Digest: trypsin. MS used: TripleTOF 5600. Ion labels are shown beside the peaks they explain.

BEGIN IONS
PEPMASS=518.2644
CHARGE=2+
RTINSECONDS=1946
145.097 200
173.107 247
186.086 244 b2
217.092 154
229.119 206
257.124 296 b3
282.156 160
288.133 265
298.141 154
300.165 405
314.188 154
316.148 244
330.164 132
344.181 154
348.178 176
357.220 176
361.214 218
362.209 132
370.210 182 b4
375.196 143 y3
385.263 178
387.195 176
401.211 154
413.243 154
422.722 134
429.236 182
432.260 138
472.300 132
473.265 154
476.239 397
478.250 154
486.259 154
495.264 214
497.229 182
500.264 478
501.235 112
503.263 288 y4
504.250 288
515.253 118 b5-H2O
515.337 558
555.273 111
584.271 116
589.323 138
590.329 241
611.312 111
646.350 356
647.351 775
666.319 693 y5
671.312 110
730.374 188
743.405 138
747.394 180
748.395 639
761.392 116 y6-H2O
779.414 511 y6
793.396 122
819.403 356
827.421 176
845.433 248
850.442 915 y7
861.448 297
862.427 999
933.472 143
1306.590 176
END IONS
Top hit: GQALYQAER, probability 99%
Monoisotopic mass: 1034.5145 Da | Matched intensity: 22% | Cleavages seen: 5 of 8 | Order not fixed by the main ion series: G1-Q2, A7-R9